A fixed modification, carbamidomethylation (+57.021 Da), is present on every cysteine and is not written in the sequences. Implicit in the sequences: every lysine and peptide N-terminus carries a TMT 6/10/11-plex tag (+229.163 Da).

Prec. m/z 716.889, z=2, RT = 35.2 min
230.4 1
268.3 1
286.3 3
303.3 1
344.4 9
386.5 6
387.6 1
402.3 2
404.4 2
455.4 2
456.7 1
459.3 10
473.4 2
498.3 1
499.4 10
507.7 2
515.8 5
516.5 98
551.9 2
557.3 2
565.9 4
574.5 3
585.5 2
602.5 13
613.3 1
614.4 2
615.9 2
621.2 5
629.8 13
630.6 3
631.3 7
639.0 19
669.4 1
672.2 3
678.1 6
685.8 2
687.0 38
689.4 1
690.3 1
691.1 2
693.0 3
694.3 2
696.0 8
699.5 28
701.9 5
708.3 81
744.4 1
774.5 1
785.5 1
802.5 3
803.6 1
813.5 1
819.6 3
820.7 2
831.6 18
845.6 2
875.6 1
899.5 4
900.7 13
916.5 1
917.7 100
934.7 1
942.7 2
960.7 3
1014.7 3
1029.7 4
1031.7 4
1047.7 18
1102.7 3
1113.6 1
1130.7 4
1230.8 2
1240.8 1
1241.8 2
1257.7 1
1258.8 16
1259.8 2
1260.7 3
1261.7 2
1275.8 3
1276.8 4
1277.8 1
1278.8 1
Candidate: RSESLDNVQR 99%
Elemental formula: C55[13C]4H102N19[15N]O21
Calculated mass: 1431.7633 Da
Cleavages seen: 8 of 9
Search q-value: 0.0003
Protein match: 60S ribosomal protein L13 (PAPYR_9281, A0ABQ8UEC2)
Position in protein: 102-111
Taxon: Paratrimastix pyriformis
Precursor neutral mass: 1431.763 Da
Order taken from the database: S4-L5
Assigned peaks:
m/z 516.5: y4
m/z 831.6: y7
m/z 960.7: y8
m/z 1047.7: y9
m/z 386.5: b1
m/z 473.4: b2
m/z 602.5: b3
m/z 802.5: b5
m/z 917.7: b6
m/z 459.3: b6²⁺
m/z 1031.7: b7
m/z 1130.7: b8
m/z 1258.8: b9
m/z 286.3: y2-NH3
m/z 499.4: y4-NH3
m/z 942.7: y8-H2O
m/z 1029.7: y9-H2O
m/z 585.5: b3-NH3
m/z 900.7: b6-NH3
m/z 1014.7: b7-NH3
m/z 574.5: a3
m/z 1102.7: a8
m/z 1230.8: a9
m/z 708.3: parent-H2O²⁺
m/z 387.6: b1 iso1
m/z 803.6: b5 iso1
m/z 1259.8: b9 iso1

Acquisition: Species: Paratrimastix pyriformis. The sample was digested using trypsin. The measurements used Orbitrap Fusion as the mass spectrometer and CID for fragmentation. Fragment masses are of low resolution, good to about 0.5 m/z.